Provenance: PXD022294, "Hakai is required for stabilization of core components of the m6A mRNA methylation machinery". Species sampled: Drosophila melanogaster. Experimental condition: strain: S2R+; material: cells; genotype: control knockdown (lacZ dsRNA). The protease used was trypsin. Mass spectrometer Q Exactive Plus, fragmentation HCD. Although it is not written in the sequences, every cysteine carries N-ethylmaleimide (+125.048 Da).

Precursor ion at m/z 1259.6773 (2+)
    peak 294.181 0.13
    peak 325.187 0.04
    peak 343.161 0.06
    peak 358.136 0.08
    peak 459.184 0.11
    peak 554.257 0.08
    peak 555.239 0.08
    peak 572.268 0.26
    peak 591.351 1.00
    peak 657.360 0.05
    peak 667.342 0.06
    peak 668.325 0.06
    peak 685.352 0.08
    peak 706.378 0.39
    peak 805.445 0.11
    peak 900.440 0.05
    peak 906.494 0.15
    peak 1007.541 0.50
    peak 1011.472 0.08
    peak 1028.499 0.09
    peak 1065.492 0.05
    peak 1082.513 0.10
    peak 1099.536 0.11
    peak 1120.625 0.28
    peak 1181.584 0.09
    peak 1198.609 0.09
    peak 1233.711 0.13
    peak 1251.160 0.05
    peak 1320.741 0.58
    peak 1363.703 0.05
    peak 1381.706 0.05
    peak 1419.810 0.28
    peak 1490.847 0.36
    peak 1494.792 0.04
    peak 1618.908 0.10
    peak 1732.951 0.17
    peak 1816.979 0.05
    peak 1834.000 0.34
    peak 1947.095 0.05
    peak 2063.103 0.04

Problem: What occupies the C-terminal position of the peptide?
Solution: K, lysine.

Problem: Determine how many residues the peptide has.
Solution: Its length is 23 residues.

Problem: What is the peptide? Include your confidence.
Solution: ITQNDITNQAVSLITTVDPSIFK
How sure: 99%

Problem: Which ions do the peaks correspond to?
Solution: 294.181 -> y2, 591.351 -> y5, 706.378 -> y6, 805.445 -> y7, 906.494 -> y8, 1007.541 -> y9, 1120.625 -> y10, 1233.711 -> y11, 1320.741 -> y12, 1419.810 -> y13, 1490.847 -> y14, 1618.908 -> y15, 1732.951 -> y16, 1834.000 -> y17, 1947.095 -> y18, 572.268 -> b5, 685.352 -> b6, 900.440 -> b8, 1028.499 -> b9, 1099.536 -> b10, 1198.609 -> b11, 1816.979 -> y17-NH3, 325.187 -> b3-H2O, 554.257 -> b5-H2O, 555.239 -> b5-NH3, 667.342 -> b6-H2O, 668.325 -> b6-NH3, 1011.472 -> b9-NH3, 1082.513 -> b10-NH3, 1181.584 -> b11-NH3, 1381.706 -> b13-NH3, 1494.792 -> b14-NH3, 657.360 -> a6, 1251.160 -> precursor-NH3++, 343.161 -> internal-NDI, 358.136 -> internal-QND, 459.184 -> internal-TQND